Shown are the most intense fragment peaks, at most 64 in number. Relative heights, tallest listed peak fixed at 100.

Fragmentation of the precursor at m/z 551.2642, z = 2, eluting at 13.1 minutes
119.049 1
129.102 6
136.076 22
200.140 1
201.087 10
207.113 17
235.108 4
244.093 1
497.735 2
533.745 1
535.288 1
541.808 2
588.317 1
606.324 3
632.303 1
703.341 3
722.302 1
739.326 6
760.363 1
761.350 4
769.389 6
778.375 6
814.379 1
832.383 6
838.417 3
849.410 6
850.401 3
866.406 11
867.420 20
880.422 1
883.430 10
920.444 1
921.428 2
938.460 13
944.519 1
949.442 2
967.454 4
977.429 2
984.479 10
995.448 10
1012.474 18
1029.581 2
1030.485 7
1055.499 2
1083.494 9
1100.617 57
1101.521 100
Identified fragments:
* 739.326 = y6
* 867.420 = y7
* 938.460 = y8
* 235.108 = b2
* 606.324 = b5
* 769.389 = b6
* 883.430 = b7
* 1012.474 = b8
* 201.087 = y2-H2O
* 722.302 = y6-NH3
* 849.410 = y7-H2O
* 850.401 = y7-NH3
* 920.444 = y8-H2O
* 921.428 = y8-NH3
* 588.317 = b5-H2O
* 866.406 = b7-NH3
* 995.448 = b8-NH3
* 497.735 = b8-H2O++
* 207.113 = a2
* 984.479 = a8
* 1101.521 = prec
* 200.140 = AK internal
* 244.093 = NE internal
* 535.288 = KKDY internal
* 136.076 = imm(Y)
What it could be: {"YAKKDYNEA": 0.99}
Theoretical neutral mass: 1100.5138 Da
Matched intensity: 69%
Bond coverage: 7 of 8
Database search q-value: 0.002
Organism: Homo sapiens

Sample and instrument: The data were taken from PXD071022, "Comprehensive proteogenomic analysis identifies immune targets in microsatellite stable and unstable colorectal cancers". The biological source of the sample is Homo sapiens. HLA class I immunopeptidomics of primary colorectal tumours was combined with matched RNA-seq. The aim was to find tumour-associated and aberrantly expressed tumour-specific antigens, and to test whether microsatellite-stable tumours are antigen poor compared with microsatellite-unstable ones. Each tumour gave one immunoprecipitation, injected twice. Conditions of this sample: material: primary tumor tissue (colon); clinical group: colorectal adenocarcinoma; extract: HLA class I peptides (W6/32 immunoprecipitation). No protease was used to prepare these peptides. Spectrometer: Orbitrap Ascend.